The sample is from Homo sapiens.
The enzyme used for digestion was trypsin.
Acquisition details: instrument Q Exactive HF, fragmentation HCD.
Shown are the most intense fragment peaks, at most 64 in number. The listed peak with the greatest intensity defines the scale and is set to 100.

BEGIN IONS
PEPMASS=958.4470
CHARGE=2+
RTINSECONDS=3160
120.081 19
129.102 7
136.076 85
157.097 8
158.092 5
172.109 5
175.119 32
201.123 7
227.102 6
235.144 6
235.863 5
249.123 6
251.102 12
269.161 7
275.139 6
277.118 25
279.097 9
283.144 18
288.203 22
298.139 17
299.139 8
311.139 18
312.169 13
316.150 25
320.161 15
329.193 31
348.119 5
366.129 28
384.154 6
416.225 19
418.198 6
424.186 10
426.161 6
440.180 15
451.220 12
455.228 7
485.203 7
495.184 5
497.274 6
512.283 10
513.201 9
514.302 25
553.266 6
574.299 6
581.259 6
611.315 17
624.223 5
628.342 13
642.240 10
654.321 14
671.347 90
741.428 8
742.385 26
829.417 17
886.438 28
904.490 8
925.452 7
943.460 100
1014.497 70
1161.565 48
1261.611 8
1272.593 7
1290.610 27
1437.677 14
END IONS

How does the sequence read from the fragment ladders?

Precursor at m/z 958.4470 and 2+, hence neutral mass 1914.879 Da.

y ladder (C-terminus first), start = water + proton (19.018):
y1 175.119: +156.101 = R
y3 329.193: +154.074 = possibly G + P
y4 416.225: +87.032 = S
y6 574.299: +158.074 = possibly A + S, or G + T
y7 671.347: +97.048 = P
y8 742.385: +71.038 = A
y9 829.417: +87.032 = S
y10 886.438: +57.021 = G
y11 943.460: +57.022 = G
y12 1014.497: +71.037 = A
y13 1161.565: +147.068 = F
y14 1290.610: +129.045 = E
y15 1437.677: +147.067 = F
MH+ minus the last y ion: 478.21 = an unassigned stretch

b ladder from the N-terminus, baseline proton = 1.007:
b2 201.123: +200.116 = possibly L/I + S, or T + V
b3 316.150: +115.027 = D

Given the precursor mass, the b ion at 316.150 and the y ion at 1437.677 break bonds that are 163.07 apart: Y

That gives <200.116>DYFEFAGGSAP<158.074>S<154.074>R; these steps do not settle the rest.

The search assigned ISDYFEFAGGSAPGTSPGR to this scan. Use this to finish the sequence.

- IS: calculated 200.116, observed 200.116
- GT: calculated 158.069, observed 158.074
- PG: calculated 154.074, observed 154.074
Its calculated mass is 1914.875 Da, and the precursor gives 1914.879.

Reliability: near certain
Assigned peaks: 943.460 (y11) | 671.347 (y7) | 136.076 (Y immonium) | 1014.497 (y12) | 1161.565 (y13) | 175.119 (y1) | 329.193 (y3) | 886.438 (y10) | 366.129 (int SDY) | 1290.610 (y14) | 742.385 (y8) | 277.118 (int FE) | 316.150 (b3) | 416.225 (y4) | 120.081 (F immonium) | 311.139 (int YF) | 283.144 (int YF-CO) | 298.139 (b3-H2O) | 829.417 (y9) | 440.180 (int YFE) | 1437.677 (y15) | 654.321 (y7-NH3) | 312.169 (y3-NH3) | 251.102 (int DY-CO) | 424.186 (int FEF) | 513.201 (int SDYF) | 279.097 (int DY) | 925.452 (y11-H2O) | 201.123 (b2) | 1272.593 (y14-H2O) | 249.123 (int FE-CO) | 574.299 (y6) | 158.092 (y1-NH3) | 348.119 (int SDY-H2O)